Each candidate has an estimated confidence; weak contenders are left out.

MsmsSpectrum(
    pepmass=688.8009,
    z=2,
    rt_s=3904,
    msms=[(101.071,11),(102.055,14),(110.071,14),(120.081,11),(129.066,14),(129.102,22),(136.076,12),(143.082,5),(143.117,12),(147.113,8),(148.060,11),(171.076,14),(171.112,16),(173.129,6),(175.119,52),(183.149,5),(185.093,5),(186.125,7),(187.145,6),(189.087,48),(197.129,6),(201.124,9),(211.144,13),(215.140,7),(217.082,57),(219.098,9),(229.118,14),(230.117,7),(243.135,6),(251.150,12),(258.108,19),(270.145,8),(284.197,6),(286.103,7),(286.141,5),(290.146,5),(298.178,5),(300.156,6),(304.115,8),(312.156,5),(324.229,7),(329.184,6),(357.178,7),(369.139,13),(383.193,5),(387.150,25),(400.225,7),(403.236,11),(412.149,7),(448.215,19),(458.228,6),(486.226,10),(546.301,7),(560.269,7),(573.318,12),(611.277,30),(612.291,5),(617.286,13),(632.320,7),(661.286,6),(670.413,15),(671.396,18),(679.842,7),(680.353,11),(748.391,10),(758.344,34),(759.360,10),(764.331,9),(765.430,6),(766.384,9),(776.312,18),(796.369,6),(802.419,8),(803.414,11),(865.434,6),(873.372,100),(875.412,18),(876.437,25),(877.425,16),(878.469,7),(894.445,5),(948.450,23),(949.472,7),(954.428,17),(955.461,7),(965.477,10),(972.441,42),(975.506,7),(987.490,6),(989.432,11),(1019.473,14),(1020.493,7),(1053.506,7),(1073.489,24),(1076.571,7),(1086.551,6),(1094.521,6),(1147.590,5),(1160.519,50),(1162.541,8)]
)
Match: SESTVDFYSADR
Match confidence: 0.99
Also possible: none close
Modified residues: none
Elemental formula: C58H85N15O24
Matched intensity: 43%
Bonds covered: 9 of 11
Precursor neutral mass: 1375.587 Da
Ion assignments:
immonium E: 102.055
immonium F: 120.081
immonium Y: 136.076
internal-TV-CO: 173.129
y_1: 175.119
a_2: 189.087
internal-TV: 201.124
b_2: 217.082
b_3-H2O: 286.103
y_2: 290.146
b_3: 304.115
b_4-H2O: 387.150
y_4: 448.215
y_5: 611.277
y_6: 758.344
y_7: 873.372
y_8-H2O: 954.428
y_8: 972.441
y_9: 1073.489
y_10: 1160.519

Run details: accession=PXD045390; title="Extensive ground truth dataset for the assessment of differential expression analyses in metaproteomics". Digestion protease: trypsin. Spectra from Orbitrap Exploris 480, fragmentation method HCD.